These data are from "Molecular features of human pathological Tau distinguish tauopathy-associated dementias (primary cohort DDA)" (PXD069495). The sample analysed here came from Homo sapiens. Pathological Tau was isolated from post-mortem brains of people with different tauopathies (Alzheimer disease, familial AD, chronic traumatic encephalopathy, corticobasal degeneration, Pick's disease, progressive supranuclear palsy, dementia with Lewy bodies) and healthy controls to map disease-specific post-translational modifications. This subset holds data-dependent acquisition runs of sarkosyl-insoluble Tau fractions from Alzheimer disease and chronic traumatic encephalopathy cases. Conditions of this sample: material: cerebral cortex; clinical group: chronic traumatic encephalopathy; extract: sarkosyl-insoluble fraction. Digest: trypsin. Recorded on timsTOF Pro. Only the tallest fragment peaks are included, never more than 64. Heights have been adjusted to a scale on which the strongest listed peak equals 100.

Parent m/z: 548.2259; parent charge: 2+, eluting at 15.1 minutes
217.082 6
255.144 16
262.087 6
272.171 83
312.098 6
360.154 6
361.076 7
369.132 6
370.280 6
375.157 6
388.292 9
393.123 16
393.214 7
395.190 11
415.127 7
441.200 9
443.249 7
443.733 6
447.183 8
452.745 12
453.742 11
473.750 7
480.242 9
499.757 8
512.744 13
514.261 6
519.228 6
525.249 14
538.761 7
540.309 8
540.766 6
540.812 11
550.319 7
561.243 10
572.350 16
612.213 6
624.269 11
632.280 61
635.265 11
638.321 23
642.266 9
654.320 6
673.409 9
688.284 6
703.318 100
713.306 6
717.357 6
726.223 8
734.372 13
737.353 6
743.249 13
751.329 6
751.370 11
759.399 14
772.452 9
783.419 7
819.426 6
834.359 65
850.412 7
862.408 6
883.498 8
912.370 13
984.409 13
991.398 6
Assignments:
* 272.171 = y2
* 561.243 = y4
* 632.280 = y5
* 703.318 = y6
* 834.359 = y7
* 262.087 = b2
* 393.123 = b3
* 255.144 = y2-17
Likeliest peptide: NM(ox)MAAC(pam)DPR 99%
Mass error: +6.0 ppm | Share of listed intensity explained: 42% | Cleavages seen: 5 of 8 | Measured neutral mass: 1094.437 Da | Order not shown by the fragments: N1-M2, C6-D7, P8-R9